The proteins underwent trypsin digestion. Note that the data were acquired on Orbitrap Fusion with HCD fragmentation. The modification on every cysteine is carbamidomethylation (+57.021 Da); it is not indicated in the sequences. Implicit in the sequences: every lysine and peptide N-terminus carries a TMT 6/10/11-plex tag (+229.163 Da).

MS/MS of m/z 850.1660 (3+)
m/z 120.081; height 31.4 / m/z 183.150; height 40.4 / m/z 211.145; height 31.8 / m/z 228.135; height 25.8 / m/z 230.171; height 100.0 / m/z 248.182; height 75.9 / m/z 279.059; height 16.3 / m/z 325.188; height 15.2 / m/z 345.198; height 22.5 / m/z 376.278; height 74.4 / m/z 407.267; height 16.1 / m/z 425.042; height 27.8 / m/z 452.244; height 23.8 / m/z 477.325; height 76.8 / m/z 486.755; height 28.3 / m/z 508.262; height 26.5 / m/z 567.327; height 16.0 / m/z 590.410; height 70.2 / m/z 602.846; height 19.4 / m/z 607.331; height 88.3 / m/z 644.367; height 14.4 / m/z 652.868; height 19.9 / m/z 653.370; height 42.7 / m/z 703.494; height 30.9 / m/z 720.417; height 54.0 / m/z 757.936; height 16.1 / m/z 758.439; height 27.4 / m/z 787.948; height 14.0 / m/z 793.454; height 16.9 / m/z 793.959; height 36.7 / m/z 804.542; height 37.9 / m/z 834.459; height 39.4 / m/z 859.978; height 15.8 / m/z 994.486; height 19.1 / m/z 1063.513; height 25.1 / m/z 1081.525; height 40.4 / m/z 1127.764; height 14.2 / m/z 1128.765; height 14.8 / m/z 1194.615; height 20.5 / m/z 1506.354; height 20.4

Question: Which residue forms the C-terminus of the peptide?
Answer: Lysine, i.e. K.

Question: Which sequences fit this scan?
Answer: DYVLNCSILNPLLTLLTK
Match probability: 0.99
Other possibilities: nothing close

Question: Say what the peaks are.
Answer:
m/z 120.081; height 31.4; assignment n/a / m/z 183.150; height 40.4; assignment int. PL-CO / m/z 211.145; height 31.8; assignment int. PL / m/z 228.135; height 25.8; assignment int. LN / m/z 230.171; height 100.0; assignment tag ion / m/z 248.182; height 75.9; assignment n/a / m/z 279.059; height 16.3; assignment n/a / m/z 325.188; height 15.2; assignment int. LNP / m/z 345.198; height 22.5; assignment b1 / m/z 376.278; height 74.4; assignment y1 / m/z 407.267; height 16.1; assignment n/a / m/z 425.042; height 27.8; assignment n/a / m/z 452.244; height 23.8; assignment n/a / m/z 477.325; height 76.8; assignment y2 / m/z 486.755; height 28.3; assignment n/a / m/z 508.262; height 26.5; assignment b2 / m/z 567.327; height 16.0; assignment n/a / m/z 590.410; height 70.2; assignment y3 / m/z 602.846; height 19.4; assignment n/a / m/z 607.331; height 88.3; assignment b3 / m/z 644.367; height 14.4; assignment n/a / m/z 652.868; height 19.9; assignment n/a / m/z 653.370; height 42.7; assignment n/a / m/z 703.494; height 30.9; assignment y4 / m/z 720.417; height 54.0; assignment b4 / m/z 757.936; height 16.1; assignment n/a / m/z 758.439; height 27.4; assignment n/a / m/z 787.948; height 14.0; assignment n/a / m/z 793.454; height 16.9; assignment n/a / m/z 793.959; height 36.7; assignment n/a / m/z 804.542; height 37.9; assignment y5 / m/z 834.459; height 39.4; assignment b5 / m/z 859.978; height 15.8; assignment n/a / m/z 994.486; height 19.1; assignment b6 / m/z 1063.513; height 25.1; assignment b7-H2O / m/z 1081.525; height 40.4; assignment b7 / m/z 1127.764; height 14.2; assignment y8 / m/z 1128.765; height 14.8; assignment y8 M+1 / m/z 1194.615; height 20.5; assignment b8 / m/z 1506.354; height 20.4; assignment n/a

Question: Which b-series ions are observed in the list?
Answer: b1, b2, b3, b4, b5, b6, b7 and b8.